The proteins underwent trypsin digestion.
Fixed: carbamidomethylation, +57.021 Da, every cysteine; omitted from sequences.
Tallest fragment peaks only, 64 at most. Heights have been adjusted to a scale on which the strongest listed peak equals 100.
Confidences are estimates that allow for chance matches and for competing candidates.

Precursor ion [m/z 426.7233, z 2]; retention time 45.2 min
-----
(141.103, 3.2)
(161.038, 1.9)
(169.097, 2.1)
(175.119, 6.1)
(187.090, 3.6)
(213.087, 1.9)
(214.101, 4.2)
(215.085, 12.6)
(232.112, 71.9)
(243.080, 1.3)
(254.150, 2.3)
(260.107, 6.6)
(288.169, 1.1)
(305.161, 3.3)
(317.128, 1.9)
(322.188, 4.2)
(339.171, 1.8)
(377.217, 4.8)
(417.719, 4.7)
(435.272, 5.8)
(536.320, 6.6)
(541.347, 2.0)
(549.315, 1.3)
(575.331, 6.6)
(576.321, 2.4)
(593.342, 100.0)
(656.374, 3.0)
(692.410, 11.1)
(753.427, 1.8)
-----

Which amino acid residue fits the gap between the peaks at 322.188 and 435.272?
Gap 113.084: leucine or isoleucine (L/I), residue mass 113.084.

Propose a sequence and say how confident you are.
{"CVGTLFR": 0.99}

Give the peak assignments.
y(5)	593.34
a(2)	232.11
y(6)	692.41
b(2)	260.11
y(5)-18	575.33
y(4)	536.32
y(1)	175.12
y(3)	435.27
precursor-18^2	417.72
y(2)	322.19
y(2)-17	305.16
y(5)-17	576.32
b(3)	317.13
y(5)-18^2	288.17

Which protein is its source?
Ni/Fe hydrogenase large subunit (hupL, A0A916KLL3), residues 32 to 38.

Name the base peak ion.
Peak at m/z 593.342, assigned y(5): the last 5 residues (GTLFR), charge 1+.

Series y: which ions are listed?
y1, y2, y3, y4, y5 and y6.